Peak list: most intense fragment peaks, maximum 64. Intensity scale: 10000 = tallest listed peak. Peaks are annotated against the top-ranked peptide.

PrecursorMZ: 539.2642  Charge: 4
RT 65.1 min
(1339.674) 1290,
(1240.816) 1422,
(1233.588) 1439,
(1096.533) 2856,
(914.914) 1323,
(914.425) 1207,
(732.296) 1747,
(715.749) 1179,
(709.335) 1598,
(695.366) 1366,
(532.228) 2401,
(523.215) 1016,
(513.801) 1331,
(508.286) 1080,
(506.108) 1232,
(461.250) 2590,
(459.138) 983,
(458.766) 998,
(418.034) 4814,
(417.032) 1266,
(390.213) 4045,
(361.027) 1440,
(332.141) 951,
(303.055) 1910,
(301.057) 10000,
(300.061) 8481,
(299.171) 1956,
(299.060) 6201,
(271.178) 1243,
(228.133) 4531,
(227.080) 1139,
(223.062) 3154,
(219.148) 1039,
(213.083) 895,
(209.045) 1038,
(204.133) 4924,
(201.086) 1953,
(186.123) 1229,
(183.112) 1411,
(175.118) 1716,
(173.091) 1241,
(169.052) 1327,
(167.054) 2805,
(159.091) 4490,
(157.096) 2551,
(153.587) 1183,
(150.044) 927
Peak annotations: 204.133 y2, 390.213 y3, 461.250 y4, 1096.533 y9, 1233.588 y10, 914.425 y16 2+, 157.096 b2, 228.133 b3, 709.335 b14 2+, 186.123 y2-H2O, 299.171 int. GAVA, 523.215 int. PDFY, 159.091 imm. W
Best match: VGAVAEAEGHHPDFYLAWGK, fairly confident, 90%
Mods: none | Chemical formula: C100H140N26O28 | Calculated mass: 2153.0330 Da | Error: -2.5 ppm | Intensity explained: 32% | Protein match: Putative pterin-4-alpha-carbinolamine dehydratase (NITMOv2_0037, A0A0K2G692) | Location: 61-80 | Measured neutral mass: 2153.028 Da

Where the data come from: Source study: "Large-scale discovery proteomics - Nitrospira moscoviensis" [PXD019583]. Source organism: Nitrospira moscoviensis. The sample: run type: fraction series; strain: M-1; genome: NZ_CP011801.1; material: cells; medium: NOB mineral salts medium with nitrite; setting: membrane bioreactor, steady state; extract: soluble protein fraction, high pH reversed-phase fractionated; fraction: high pH fraction 5. enzyme=trypsin. Mass spectrometer used: Q Exactive.